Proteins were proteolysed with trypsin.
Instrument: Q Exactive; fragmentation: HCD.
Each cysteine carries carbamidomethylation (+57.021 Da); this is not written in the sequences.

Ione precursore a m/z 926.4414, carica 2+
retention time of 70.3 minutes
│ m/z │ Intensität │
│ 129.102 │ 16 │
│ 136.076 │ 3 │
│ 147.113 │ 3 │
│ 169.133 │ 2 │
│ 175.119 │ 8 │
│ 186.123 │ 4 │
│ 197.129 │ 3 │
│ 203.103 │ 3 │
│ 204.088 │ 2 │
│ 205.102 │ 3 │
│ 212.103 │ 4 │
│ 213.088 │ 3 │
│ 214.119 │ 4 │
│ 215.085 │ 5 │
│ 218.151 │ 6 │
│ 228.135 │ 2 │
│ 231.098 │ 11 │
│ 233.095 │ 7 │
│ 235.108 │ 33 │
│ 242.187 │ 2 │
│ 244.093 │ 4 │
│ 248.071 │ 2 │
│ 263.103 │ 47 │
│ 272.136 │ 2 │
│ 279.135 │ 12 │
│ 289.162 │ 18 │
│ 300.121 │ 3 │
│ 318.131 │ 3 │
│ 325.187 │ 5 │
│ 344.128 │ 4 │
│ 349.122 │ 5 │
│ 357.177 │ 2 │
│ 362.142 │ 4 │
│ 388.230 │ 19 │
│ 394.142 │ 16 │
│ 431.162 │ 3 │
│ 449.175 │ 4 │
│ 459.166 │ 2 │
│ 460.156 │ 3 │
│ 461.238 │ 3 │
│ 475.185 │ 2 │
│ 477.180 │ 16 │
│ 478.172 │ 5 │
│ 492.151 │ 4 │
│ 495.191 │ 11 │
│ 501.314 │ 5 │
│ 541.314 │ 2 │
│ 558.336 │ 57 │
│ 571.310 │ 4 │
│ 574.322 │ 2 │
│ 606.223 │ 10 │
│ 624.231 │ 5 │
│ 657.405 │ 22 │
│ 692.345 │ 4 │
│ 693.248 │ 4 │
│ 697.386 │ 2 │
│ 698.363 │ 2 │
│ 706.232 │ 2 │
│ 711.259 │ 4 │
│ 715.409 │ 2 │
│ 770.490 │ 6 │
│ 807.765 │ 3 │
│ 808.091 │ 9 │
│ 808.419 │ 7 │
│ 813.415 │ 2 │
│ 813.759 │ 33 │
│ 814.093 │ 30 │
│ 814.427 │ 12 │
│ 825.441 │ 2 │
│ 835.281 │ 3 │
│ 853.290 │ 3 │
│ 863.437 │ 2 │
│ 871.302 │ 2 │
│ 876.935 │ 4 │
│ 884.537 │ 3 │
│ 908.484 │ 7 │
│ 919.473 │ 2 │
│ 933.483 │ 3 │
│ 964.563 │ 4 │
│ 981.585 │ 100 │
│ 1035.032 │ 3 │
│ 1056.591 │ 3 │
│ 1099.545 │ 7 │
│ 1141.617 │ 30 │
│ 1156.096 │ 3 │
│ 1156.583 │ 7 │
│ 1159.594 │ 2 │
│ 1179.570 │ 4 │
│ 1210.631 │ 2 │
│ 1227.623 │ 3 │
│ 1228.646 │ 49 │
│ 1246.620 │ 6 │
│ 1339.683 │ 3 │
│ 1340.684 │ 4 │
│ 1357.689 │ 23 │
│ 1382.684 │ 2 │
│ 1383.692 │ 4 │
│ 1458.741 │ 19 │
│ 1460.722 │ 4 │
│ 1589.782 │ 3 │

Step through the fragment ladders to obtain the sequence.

The precursor has m/z 926.4414 and charge 2+, which gives a neutral mass of 1850.868 Da.

From the C-terminus, the y series, with water plus one proton (19.018) as its origin:
y1 175.119: +156.101 = R
y2 289.162: +114.043 = N
y3 388.230: +99.068 = V
y4 501.314: +113.084 = L/I
y5 558.336: +57.022 = G
y6 657.405: +99.069 = V
y7 770.490: +113.085 = L/I
y8 884.537: +114.047 = N
y9 981.585: +97.048 = P
y10 1141.617: +160.032 = C(+57.02)
y11 1228.646: +87.029 = S
y12 1357.689: +129.043 = E
y13 1458.741: +101.052 = T
y14 1589.782: +131.041 = M
MH+ - last y ion: 262.09 = a gap that could be D + F, or M + M

From a start of one proton (1.007), the b ions read from the N-terminal end:
b2 263.103: +262.096 = a gap that could be D + F, or M + M
b3 394.142: +131.039 = M
b4 495.191: +101.049 = T
b5 624.231: +129.040 = E
b6 711.259: +87.028 = S
b7 871.302: +160.043 = C(+57.02)

Partial sequence: [gap 262.096]MTESCPNLVGLVNR. Any L could be I.

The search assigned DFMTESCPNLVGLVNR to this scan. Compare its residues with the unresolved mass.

DF weighs 262.095, for the gap of 262.096.
Its calculated mass is 1850.866 Da, and the precursor gives 1850.868.

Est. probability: 99%
Peak identities: 175.119 y1 | 289.162 y2 | 388.230 y3 | 501.314 y4 | 558.336 y5 | 657.405 y6 | 770.490 y7 | 884.537 y8 | 981.585 y9 | 1141.617 y10 | 571.310 y10^2+ | 1228.646 y11 | 1357.689 y12 | 1458.741 y13 | 1589.782 y14 | 263.103 b2 | 394.142 b3 | 495.191 b4 | 624.231 b5 | 711.259 b6 | 871.302 b7 | 272.136 y2-NH3 | 541.314 y5-NH3 | 964.563 y9-NH3 | 1210.631 y11-H2O | 1339.683 y12-H2O | 477.180 b4-H2O | 606.223 b5-H2O | 693.248 b6-H2O | 853.290 b7-H2O | 235.108 a2 | 186.123 internal-VN-CO | 203.103 internal-TE-CO | 205.102 internal-MT-CO | 212.103 internal-PN | 213.088 internal-TE-H2O | 214.119 internal-VN | 215.085 internal-MT-H2O | 228.135 internal-NL | 231.098 internal-TE | 233.095 internal-MT | 248.071 internal-SC | 300.121 internal-TES-H2O | 318.131 internal-TES | 325.187 internal-PNL | 459.166 internal-SCPN | 1340.684 y12-H2O 13C